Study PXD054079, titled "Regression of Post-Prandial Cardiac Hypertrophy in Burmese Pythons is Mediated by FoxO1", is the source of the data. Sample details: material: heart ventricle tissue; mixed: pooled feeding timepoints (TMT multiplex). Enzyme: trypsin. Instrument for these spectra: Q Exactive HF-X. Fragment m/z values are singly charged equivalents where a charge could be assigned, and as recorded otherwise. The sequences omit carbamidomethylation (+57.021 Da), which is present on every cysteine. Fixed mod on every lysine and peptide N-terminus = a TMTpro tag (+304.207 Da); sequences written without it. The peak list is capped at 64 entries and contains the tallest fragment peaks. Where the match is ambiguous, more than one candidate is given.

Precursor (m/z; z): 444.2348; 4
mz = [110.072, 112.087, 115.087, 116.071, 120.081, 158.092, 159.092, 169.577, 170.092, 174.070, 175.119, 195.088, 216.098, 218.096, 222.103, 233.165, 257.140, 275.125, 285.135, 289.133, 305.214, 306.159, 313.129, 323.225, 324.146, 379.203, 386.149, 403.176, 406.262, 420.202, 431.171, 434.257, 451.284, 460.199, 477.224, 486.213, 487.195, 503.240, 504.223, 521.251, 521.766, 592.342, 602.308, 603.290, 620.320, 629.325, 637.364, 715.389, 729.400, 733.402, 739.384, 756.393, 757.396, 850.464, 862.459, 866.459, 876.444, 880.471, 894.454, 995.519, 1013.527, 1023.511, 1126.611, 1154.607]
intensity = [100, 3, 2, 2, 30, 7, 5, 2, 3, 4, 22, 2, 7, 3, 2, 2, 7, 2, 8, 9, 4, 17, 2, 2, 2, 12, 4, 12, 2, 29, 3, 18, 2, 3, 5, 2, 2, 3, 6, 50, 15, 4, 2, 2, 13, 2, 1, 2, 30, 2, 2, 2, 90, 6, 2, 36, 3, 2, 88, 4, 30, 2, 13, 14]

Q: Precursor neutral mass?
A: Result 1772.910 Da; calc: (m/z − 1.00728) × 4.

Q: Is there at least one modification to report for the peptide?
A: No, nothing to report.

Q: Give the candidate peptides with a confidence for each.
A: EWHHFLVTNMR
How sure: very strong

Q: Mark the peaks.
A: 110.072 = immonium H | 112.087 = immonium R-NH3 | 120.081 = immonium F | 158.092 = y1-NH3 | 159.092 = immonium W | 175.119 = y1 | 216.098 = int(TN) | 257.140 = int(HF-CO) | 275.125 = int(HH) | 285.135 = int(HF) | 289.133 = y2-NH3 | 305.214 = cleaved tag | 306.159 = y2 | 324.146 = int(WH) | 379.203 = b3++ | 403.176 = y3-NH3 | 406.262 = a1 | 420.202 = y3 | 434.257 = b1 | 503.240 = y4-H2O | 504.223 = y4-NH3 | 521.251 = y4 | 592.342 = a2 | 602.308 = y5-H2O | 603.290 = y5-NH3 | 620.320 = y5 | 715.389 = y6-H2O | 729.400 = a3 | 733.402 = y6 | 739.384 = b3-H2O | 757.396 = b3 | 862.459 = y7-H2O | 866.459 = a4 | 876.444 = b4-H2O | 880.471 = y7 | 894.454 = b4 | 1023.511 = b5-H2O | 1126.611 = a6 | 1154.607 = b6